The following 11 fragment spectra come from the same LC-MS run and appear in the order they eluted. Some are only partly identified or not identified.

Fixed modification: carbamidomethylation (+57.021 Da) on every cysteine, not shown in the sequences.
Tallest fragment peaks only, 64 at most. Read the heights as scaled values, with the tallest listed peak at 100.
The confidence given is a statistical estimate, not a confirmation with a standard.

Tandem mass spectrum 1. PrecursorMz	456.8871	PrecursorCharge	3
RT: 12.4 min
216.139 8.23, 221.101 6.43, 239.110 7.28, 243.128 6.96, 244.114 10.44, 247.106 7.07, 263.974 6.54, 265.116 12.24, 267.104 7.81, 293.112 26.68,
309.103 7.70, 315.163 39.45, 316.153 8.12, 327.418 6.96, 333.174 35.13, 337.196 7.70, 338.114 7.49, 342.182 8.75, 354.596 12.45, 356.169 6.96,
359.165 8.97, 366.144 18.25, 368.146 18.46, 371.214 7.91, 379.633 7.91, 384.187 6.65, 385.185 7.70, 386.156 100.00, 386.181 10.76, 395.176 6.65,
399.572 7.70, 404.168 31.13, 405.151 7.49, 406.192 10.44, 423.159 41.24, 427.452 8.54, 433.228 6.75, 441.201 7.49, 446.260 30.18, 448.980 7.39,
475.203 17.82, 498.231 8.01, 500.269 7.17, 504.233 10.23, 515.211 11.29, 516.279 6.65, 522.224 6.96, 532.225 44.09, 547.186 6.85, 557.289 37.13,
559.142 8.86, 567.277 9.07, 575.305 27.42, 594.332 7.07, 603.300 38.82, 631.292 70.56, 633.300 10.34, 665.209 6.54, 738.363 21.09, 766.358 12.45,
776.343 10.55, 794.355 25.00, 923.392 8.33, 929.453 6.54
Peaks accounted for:
m/z 333.17: y3 +EGK
m/z 446.26: y4 +L
m/z 575.31: y5 +E
m/z 738.36: y6 +Y
m/z 267.10: b2 +HE
m/z 404.17: b3 +H
m/z 475.20: b4 +A
m/z 532.23: b5 +G
m/z 631.29: b6 +V
m/z 316.15: b6++
m/z 794.36: b7 +Y
m/z 923.39: b8 +E
m/z 315.16: y3-H2O
m/z 557.29: y5-H2O
m/z 386.16: b3-H2O
m/z 776.34: b7-H2O
m/z 239.11: a2
m/z 504.23: a5
m/z 603.30: a6
m/z 766.36: a7
m/z 265.12: internal-YE-CO
m/z 293.11: internal-YE
Ranked matches:
  HEHAGVYELEGK: firm
Molecular formula: C60H89N17O20

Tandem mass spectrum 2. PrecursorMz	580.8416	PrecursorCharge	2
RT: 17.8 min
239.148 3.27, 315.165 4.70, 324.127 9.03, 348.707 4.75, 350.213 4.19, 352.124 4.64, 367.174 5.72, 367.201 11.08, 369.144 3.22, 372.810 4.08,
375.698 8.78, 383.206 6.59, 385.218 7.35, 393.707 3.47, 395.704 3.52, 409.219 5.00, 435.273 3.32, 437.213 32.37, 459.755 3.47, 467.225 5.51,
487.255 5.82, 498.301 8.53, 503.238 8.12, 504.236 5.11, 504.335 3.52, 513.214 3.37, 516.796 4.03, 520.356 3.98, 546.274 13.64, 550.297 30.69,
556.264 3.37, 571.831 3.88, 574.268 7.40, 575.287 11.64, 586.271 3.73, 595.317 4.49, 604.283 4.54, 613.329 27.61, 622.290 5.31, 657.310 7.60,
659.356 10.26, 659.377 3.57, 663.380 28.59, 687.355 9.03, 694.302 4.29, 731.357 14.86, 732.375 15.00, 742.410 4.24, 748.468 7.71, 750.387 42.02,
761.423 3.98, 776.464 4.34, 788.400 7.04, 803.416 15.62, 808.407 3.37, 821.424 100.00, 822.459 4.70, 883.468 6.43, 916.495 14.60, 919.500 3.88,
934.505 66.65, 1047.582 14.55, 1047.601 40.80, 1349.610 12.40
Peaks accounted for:
m/z 385.22: y3 +HTK
m/z 498.30: y4 +I
m/z 613.33: y5 +D
m/z 750.39: y6 +H
m/z 375.70: y6++
m/z 821.42: y7 +A
m/z 934.51: y8 +I
m/z 1047.60: y9 +L
m/z 663.38: b6
m/z 776.46: b7 +I
m/z 595.32: y5-H2O
m/z 732.38: y6-H2O
m/z 803.42: y7-H2O
m/z 916.50: y8-H2O
m/z 748.47: a7
m/z 571.83: precursor-H2O++
m/z 324.13: internal-AHD
m/z 435.27: internal-LIAH
m/z 437.21: internal-IAHD
m/z 467.23: internal-DIHT
m/z 503.24: internal-HDIH
Ranked matches:
  LLIAHDIHTK: tentative
  ILIAHDIHTK: tentative
These differ only by I and L, which have the same mass.

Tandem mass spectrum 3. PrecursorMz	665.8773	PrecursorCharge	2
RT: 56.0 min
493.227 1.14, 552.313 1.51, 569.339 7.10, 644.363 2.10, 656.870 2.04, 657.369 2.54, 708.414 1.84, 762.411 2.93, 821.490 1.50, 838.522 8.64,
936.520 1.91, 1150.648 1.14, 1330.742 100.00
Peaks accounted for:
m/z 569.34: y5
m/z 838.52: y7 +LR
m/z 493.23: b4
m/z 762.41: b6 +LR
m/z 552.31: y5-NH3
m/z 708.41: y6-NH3
m/z 821.49: y7-NH3
m/z 936.52: y8-NH3
m/z 1150.65: y10-NH3
m/z 656.87: precursor-H2O++
m/z 657.37: precursor-NH3++
m/z 1330.74: precursor
Ranked matches:
  YTLDLRPPLSR: tentative

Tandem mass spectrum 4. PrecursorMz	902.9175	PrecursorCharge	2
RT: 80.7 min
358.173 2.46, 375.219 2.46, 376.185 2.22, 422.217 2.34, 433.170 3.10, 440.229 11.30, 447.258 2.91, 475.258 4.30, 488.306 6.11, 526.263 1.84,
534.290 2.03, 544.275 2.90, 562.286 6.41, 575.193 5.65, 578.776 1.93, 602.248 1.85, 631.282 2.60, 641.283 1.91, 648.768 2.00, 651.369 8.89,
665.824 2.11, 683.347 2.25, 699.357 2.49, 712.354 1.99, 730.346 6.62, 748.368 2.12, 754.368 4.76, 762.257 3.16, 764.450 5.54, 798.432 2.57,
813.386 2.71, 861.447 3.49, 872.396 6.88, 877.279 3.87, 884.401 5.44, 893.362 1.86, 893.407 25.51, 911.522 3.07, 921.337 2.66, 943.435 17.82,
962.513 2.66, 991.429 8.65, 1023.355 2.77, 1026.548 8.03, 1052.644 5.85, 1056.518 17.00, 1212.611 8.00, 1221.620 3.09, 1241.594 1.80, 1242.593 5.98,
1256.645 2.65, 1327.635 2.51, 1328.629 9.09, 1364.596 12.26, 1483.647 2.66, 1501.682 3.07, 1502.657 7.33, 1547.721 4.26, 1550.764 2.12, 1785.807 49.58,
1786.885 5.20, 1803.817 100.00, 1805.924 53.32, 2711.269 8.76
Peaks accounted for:
m/z 375.22: y3 +DLK
m/z 488.31: y4 +L
m/z 651.37: y5 +Y
m/z 764.45: y6 +L
m/z 911.52: y7 +F
m/z 1026.55: y8 +D
m/z 1212.61: y10 +GE
m/z 1327.64: y11 +D
m/z 1547.72: y13 +GY
m/z 447.26: y7-H2O++
m/z 762.26: b7-NH3
m/z 877.28: b8-NH3
m/z 1023.36: b9-H2O
Ranked matches:
  QEGYDGEDFLYLDLK: good
Molecular formula: C82H117N17O29 | Protein: H-2 class I histocompatibility antigen, Q9 alpha chain-like (LOC109062694, A0A9R0AKB3) | Location: 128-142

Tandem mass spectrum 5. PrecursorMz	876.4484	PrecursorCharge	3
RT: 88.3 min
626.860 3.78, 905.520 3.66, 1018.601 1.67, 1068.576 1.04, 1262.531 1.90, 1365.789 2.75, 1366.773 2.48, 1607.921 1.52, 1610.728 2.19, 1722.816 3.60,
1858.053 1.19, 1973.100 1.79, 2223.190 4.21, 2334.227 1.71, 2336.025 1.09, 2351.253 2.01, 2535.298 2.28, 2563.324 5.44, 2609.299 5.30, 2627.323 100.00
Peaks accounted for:
m/z 905.52: y8
m/z 1018.60: y9 +L
m/z 626.86: y11++ +PH
m/z 1365.79: y12 +L
m/z 1607.92: y14 +EI
m/z 1858.05: y16 +LH
m/z 1973.10: y17 +D
m/z 1068.58: y18++ +Y
m/z 2223.19: y19 +S
m/z 2351.25: y20 +Q
m/z 1262.53: b10
m/z 1722.82: b14
m/z 2334.23: y20-NH3
m/z 2627.32: precursor
Ranked matches:
  M(+15.99)EQSYDLHEILPHLGISNVFLR: good
Molecular formula: C118H183N31O35S

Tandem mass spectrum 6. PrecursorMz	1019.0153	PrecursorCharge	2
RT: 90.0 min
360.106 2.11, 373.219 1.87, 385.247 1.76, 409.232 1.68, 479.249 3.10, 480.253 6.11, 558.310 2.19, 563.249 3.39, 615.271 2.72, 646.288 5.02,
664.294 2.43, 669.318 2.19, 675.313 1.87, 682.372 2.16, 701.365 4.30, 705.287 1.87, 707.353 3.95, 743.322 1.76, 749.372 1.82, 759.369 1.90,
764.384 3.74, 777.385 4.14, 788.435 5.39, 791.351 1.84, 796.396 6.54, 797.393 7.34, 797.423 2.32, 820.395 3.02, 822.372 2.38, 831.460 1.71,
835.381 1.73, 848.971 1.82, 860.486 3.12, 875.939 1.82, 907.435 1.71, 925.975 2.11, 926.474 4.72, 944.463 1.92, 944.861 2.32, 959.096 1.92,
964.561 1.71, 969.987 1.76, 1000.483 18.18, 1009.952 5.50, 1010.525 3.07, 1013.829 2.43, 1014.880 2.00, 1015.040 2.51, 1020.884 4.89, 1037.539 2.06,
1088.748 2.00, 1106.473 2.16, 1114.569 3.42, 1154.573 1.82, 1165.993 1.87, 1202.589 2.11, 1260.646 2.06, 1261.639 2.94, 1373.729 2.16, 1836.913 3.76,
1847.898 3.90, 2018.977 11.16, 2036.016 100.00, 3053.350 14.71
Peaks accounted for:
m/z 796.40: y7
m/z 1000.48: y9 +GF
m/z 1260.65: y11 +FL
m/z 1373.73: y12 +I
m/z 1836.91: y16
m/z 563.25: b5
m/z 664.29: b6 +T
m/z 777.39: b7 +I
m/z 1037.54: b9 +FL
m/z 646.29: b6-H2O
m/z 759.37: b7-H2O
m/z 907.44: b8-NH3
m/z 1261.64: y11 isotope
Ranked matches:
  ISSM(+15.99)QTIFLGFGPSFNFK: good
Molecular formula: C96H141N21O26S

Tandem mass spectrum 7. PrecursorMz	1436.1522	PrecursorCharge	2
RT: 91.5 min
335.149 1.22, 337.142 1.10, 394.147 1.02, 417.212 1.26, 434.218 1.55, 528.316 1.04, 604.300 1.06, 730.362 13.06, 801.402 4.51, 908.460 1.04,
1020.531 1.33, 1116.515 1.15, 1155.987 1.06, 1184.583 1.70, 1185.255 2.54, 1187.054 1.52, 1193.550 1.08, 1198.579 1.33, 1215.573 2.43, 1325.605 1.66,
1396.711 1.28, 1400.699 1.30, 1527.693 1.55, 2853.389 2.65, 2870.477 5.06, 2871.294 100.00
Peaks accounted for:
m/z 335.15: y2 +CR
m/z 434.22: y3 +V
m/z 730.36: y7
m/z 801.40: y8 +A
m/z 1215.57: y12
m/z 1527.69: b13
m/z 1155.99: y21-NH3++
m/z 2871.29: precursor
Ranked matches:
  MAEIVLDFQSFDMEPDTTAPAGAVCR: tentative

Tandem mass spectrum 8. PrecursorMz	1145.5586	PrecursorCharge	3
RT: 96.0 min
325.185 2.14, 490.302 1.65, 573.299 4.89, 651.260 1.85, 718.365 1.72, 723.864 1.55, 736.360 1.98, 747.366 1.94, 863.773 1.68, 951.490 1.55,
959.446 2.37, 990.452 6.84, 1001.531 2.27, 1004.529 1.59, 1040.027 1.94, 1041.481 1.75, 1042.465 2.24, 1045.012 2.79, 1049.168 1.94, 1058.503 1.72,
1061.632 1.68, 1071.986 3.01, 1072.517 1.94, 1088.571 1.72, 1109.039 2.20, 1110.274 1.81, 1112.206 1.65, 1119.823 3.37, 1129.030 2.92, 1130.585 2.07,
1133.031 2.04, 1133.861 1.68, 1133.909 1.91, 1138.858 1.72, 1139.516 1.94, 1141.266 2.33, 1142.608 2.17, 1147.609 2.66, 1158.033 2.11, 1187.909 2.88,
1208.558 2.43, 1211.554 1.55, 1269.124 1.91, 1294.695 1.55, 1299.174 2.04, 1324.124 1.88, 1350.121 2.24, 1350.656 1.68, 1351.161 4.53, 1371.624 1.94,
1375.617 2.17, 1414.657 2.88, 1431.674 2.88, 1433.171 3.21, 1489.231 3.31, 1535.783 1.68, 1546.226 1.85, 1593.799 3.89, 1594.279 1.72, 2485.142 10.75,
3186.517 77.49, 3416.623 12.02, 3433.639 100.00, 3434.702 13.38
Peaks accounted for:
m/z 490.30: y4
m/z 990.45: y17++
m/z 1071.99: y18++ +Y
m/z 2485.14: y22
m/z 1431.67: y25++ +YTL
m/z 3186.52: y28 +PNL
m/z 573.30: b5
m/z 736.36: b6 +Y
m/z 1535.78: b14-NH3
m/z 325.19: internal-PNL
Ranked matches:
  TFPNLYTLATGLYPESHGIVCNSMYDPVFK: tentative

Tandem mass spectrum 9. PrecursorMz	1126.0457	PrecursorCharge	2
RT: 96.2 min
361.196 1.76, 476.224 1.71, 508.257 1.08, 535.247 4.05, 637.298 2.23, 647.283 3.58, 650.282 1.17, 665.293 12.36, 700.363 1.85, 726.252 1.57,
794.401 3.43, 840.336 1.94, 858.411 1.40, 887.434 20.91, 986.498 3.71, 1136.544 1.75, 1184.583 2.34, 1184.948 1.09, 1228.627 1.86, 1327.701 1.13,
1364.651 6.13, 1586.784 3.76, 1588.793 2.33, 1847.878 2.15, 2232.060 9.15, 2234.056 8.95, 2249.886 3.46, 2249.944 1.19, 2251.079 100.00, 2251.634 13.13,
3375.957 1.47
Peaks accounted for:
m/z 361.20: y2 +WR
m/z 476.22: y3 +D
m/z 887.43: y7
m/z 986.50: y8 +V
m/z 1228.63: y10 +LE
m/z 1586.78: y13 +PNF
m/z 665.29: b6
m/z 1136.54: b10
m/z 1364.65: b12 +EV
m/z 647.28: b6-H2O
m/z 637.30: a6
m/z 2251.08: precursor
m/z 700.36: internal-PNFLEV
Ranked matches:
  GSLFMEPNFLEVPNSLDWR: good
Molecular formula: C103H151N25O30S

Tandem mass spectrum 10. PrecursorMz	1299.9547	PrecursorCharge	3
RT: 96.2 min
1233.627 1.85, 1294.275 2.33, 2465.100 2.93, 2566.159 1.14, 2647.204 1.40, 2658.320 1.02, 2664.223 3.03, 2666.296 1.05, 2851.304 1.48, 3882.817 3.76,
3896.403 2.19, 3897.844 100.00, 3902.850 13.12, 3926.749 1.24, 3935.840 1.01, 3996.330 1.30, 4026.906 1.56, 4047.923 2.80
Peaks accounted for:
m/z 1233.63: y10
m/z 2658.32: y23
m/z 2465.10: b23
m/z 2566.16: b24 +T
m/z 2851.30: b26 +VW
m/z 2647.20: b25-H2O
m/z 1294.28: precursor-NH3+++
m/z 3897.84: precursor
Ranked matches:
  GDAGTLCAIHEDPNVAQVTQCNITVWSQAWLDSIK: tentative

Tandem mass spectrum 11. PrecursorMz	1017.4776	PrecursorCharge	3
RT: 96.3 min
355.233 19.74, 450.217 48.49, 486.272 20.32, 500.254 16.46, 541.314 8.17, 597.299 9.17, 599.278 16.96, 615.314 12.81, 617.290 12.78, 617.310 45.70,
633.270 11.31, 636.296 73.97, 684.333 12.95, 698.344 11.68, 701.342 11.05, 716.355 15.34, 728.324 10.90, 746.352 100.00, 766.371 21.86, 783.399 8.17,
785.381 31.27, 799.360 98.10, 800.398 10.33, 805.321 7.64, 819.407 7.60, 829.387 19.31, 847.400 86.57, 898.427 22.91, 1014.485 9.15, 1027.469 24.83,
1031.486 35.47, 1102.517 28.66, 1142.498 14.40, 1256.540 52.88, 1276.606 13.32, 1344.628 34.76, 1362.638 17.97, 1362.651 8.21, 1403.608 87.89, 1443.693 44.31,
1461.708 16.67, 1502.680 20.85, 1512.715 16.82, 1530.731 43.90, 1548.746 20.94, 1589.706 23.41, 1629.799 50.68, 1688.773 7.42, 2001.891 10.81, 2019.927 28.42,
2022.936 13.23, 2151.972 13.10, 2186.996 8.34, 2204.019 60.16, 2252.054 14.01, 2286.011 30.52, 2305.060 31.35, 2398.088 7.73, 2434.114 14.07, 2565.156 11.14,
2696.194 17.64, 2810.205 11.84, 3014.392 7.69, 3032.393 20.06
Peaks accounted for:
m/z 450.22: y4
m/z 636.30: y5 +W
m/z 799.36: y6 +Y
m/z 898.43: y7 +V
m/z 1027.47: y8 +E
m/z 1142.50: y9 +D
m/z 1256.54: y10 +N
m/z 1403.61: y11 +F
m/z 1502.68: y12 +V
m/z 1589.71: y13 +S
m/z 1688.77: y14 +V
m/z 2019.93: y17 +PFS
m/z 2204.02: y19 +PS
m/z 1102.52: y19++
m/z 2305.06: y20 +T
m/z 2434.11: y21 +E
m/z 2565.16: y22 +M
m/z 2696.19: y23 +M
m/z 355.23: b3 +LLQ
m/z 486.27: b4 +M
m/z 617.31: b5 +M
m/z 746.35: b6 +E
m/z 847.40: b7 +T
m/z 1031.49: b9 +PS
m/z 1362.64: b12 +PFS
m/z 1461.71: b13 +V
m/z 1548.75: b14 +S
m/z 2252.05: b20
m/z 2187.00: y19-NH3
m/z 829.39: b7-H2O
m/z 1344.63: b12-H2O
m/z 1443.69: b13-H2O
m/z 1530.73: b14-H2O
m/z 1629.80: b15-H2O
m/z 2398.09: b21-NH3
m/z 819.41: a7
m/z 615.31: internal-PSPFSV
Ranked matches:
  LLQMMETPSPFSVSVFNDEVYWSDTK: firm
Molecular formula: C138H204N30O44S2

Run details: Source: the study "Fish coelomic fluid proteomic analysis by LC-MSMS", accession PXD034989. The digestion used trypsin. Spectra from timsTOF Pro.